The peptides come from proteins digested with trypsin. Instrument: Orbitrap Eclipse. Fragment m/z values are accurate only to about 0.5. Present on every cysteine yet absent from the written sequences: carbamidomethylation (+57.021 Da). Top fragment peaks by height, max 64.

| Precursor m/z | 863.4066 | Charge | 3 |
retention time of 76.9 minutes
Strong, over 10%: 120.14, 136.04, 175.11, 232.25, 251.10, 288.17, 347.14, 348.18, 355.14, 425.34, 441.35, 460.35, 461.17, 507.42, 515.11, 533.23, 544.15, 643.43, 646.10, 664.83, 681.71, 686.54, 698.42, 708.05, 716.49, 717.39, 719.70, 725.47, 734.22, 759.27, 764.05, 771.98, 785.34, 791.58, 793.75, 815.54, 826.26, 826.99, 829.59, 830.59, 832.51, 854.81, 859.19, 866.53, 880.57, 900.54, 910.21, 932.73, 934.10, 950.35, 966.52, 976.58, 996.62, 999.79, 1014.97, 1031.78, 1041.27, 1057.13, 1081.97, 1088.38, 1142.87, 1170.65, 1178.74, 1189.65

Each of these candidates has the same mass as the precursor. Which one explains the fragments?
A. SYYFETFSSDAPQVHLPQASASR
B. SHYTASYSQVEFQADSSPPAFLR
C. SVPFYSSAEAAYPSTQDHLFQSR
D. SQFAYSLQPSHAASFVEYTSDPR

Best fit: A

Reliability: 0.99
Fragment matches:
716.49  y7+
681.71  y13++
826.26  y16++
646.10  y12++
136.04  immonium Y
829.59  y8+
1014.97  y19++
950.35  y18++
1088.38  y20++
966.52  y9+
120.14  immonium F
698.42  b12++ or y7-H2O+
791.58  b6+
717.39  y7+ 13C
175.11  y1+
976.58  b17-H2O++
880.57  b15++
251.10  b2+